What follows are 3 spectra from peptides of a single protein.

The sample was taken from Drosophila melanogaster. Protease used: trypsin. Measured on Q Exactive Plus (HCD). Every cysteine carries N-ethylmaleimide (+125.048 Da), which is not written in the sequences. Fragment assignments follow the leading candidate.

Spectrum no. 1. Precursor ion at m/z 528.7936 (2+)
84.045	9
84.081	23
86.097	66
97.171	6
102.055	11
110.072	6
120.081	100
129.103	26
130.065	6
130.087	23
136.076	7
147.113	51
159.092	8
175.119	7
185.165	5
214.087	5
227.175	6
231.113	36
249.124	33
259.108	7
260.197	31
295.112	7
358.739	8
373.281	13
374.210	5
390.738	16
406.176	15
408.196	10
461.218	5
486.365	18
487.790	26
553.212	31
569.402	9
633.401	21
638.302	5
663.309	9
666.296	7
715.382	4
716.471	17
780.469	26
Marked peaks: 147.113: y1 +K; 260.197: y2 +L; 373.281: y3 +L; 486.365: y4 +L; 633.401: y5 +M(+15.99); 780.469: y6 +F; 390.738: y6(2+); 129.103: y1-H2O; 130.087: y1-NH3; 569.402: y5-CH4SO; 716.471: y6-CH4SO; 358.739: y6-CH4SO(2+); 259.108: b2-H2O; 406.176: b3-H2O; 553.212: b4-H2O; 666.296: b5-H2O; 102.055: a1; 249.124: a2; 227.175: internal LL; 295.112: internal FM(+15.99); 374.210: internal M(+15.99)LL; 408.196: internal FM(+15.99)L; 84.045: immonium E-H2O; 84.081: immonium K-NH3; 86.097: immonium L/I; 120.081: immonium F
Call: EFFM(+15.99)LLLK
Conf.: 99%

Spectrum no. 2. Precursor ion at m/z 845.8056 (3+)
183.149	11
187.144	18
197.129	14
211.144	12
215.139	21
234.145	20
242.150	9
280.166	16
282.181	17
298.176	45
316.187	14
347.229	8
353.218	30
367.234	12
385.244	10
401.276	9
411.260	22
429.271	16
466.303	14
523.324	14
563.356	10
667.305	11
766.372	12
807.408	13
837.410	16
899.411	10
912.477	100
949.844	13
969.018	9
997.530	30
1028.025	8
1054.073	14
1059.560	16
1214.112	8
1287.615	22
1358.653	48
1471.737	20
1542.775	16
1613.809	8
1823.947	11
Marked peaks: 234.145: y2 +SK; 347.229: y3 +I; 1059.560: y10; 1287.615: y11 +C; 1358.653: y12 +A; 1471.737: y13 +I; 1542.775: y14 +A; 1613.809: y15 +A; 807.408: y15(2+); 1823.947: y17 +PL; 912.477: y17(2+); 969.018: y18(2+) +I; 997.530: y19(2+) +G; 1054.073: y20(2+) +L; 215.139: b2 +LT; 316.187: b3 +T; 429.271: b4 +L; 197.129: b2-H2O; 298.176: b3-H2O; 411.260: b4-H2O; 187.144: a2; 401.276: a4; 183.149: internal IP-CO; 211.144: internal IP; 282.181: internal PLA; 353.218: internal PLAA; 385.244: internal TLLG; 466.303: internal PLAAI
Call: LTTLLGIPLAAIACGGNHSFLISK
Conf.: 99%

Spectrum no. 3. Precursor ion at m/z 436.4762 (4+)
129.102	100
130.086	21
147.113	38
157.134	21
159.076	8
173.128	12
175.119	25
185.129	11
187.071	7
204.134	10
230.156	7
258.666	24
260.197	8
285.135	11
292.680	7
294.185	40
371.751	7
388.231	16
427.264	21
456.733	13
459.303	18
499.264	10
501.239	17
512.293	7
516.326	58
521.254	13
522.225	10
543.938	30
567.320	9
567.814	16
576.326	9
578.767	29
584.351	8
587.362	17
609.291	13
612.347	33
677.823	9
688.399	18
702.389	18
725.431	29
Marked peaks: 147.113: y1 +K; 459.303: y4 +GVR; 230.156: y4(2+); 516.326: y5 +G; 258.666: y5(2+); 587.362: y6 +A; 294.185: y6(2+); 702.389: y7 +D; 609.291: y12(2+); 677.823: y13(2+) +H; 501.239: y14(3+) +F; 543.938: y15(3+) +K; 456.733: b8(2+); 521.254: b9(2+) +E; 578.767: b10(2+) +D; 129.102: y1-H2O; 130.086: y1-NH3; 159.076: internal GE-CO; 187.071: internal GE; 285.135: internal FH
Call: IKFHGEEAEDAGGVRK
Conf.: 99%

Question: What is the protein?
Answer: HECT and RLD domain containing E3 ubiquitin ligase 4, isoform C (Herc4, E8NHA2).

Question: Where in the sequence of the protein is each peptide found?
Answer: LTTLLGIPLAAIACGGNHSFLISK (197-220), IKFHGEEAEDAGGVRK (746-761), EFFMLLLK (762-769).

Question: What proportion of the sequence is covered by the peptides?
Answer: That is 48 of 1062 residues, so 5%.